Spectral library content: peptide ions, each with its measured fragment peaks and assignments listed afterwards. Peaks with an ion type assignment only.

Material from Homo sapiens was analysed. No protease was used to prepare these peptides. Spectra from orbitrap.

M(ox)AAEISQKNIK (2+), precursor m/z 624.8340
mz=87.057 int=10 = immonium N
mz=129.102 int=54 = y1-H2O
mz=130.086 int=14 = y1-NH3
mz=147.113 int=25 = y1
mz=191.085 int=76 = a2
mz=219.080 int=100 = b2
mz=226.118 int=10 = b3-CH4SO
mz=262.121 int=10 = a3
mz=290.117 int=42 = b3
mz=355.161 int=10 = b4-CH4SO
mz=419.160 int=19 = b4
mz=502.330 int=11 = y4
mz=551.313 int=12 = y10++
mz=592.834 int=91 = p-CH4SO++
mz=717.428 int=97 = y6
mz=830.509 int=67 = y7
mz=1030.587 int=76 = y9
Posterior probability: 99%

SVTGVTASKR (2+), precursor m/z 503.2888
mz=72.082 int=7 = immonium V
mz=74.061 int=3 = immonium T
mz=84.082 int=7 = immonium K-NH3
mz=159.078 int=3 = TG internal
mz=159.113 int=41 = a2
mz=175.120 int=8 = y1
mz=187.108 int=21 = b2
mz=201.123 int=2 = VT internal
mz=240.135 int=2 = VTG-H2O internal
mz=258.145 int=3 = VTG internal
mz=281.669 int=1 = y5++
mz=288.155 int=3 = b3
mz=327.167 int=5 = b4-H2O
mz=345.179 int=3 = b4
mz=390.246 int=2 = y3
mz=426.234 int=2 = b5-H2O
mz=459.772 int=1 = y9++
mz=461.285 int=6 = y4
mz=494.292 int=4 = p-H2O++
mz=494.782 int=2 = p-NH3++
mz=562.332 int=35 = y5
mz=661.401 int=10 = y6
mz=718.418 int=30 = y7
mz=801.452 int=6 = y8-H2O
mz=819.469 int=100 = y8
mz=1005.566 int=28 = p
Posterior probability: 99%